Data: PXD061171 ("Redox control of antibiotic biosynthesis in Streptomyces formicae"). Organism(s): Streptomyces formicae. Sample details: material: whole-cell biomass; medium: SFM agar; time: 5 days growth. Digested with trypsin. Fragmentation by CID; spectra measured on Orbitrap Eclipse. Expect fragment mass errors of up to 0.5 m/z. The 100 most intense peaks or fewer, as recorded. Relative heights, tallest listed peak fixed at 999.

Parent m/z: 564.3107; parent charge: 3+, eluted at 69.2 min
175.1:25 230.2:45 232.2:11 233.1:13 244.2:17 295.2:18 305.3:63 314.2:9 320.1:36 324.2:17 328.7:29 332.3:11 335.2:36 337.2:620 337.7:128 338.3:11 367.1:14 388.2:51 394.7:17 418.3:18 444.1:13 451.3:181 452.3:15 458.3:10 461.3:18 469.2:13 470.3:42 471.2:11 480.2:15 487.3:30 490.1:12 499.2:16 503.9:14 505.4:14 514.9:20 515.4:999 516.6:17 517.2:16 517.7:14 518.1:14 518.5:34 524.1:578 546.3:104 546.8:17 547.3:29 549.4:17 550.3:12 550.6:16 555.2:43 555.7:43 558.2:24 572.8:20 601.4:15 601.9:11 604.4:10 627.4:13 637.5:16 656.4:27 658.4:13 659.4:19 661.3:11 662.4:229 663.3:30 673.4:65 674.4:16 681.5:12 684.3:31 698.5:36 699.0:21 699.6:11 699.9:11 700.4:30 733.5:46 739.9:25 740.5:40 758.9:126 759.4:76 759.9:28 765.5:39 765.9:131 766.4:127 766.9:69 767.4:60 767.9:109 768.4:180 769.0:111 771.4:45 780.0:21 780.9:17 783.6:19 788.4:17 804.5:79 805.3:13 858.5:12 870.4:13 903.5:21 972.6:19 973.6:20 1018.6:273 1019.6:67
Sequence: (tmtpro)-IEDAAVDWGVRR
Probability correct: 0.99
Also possible: none
Mods: a TMTpro tag on the N-terminus | Molecular formula: C68[13C]7H120N20[15N]2O22 | Calculated monoisotopic mass: 1689.9123 Da | Precursor error: -1.2 ppm | Share of listed intensity explained: 46% | Cleavages seen: 8 of 11 | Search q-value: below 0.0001
Ions assigned: 175.1 y1, 337.2 y5²⁺, 470.3 y4-NH3, 471.2 y4-NH3+i, 487.3 y4, 515.4 y9²⁺, 572.8 y10²⁺, 656.4 y5-NH3, 662.4 b3, 663.3 b3+i, 673.4 y5, 674.4 y5+i, 733.5 b4, 758.9 b11²⁺, 771.4 y6-NH3, 804.5 b5, 903.5 b6, 1018.6 b7, 1019.6 b7+i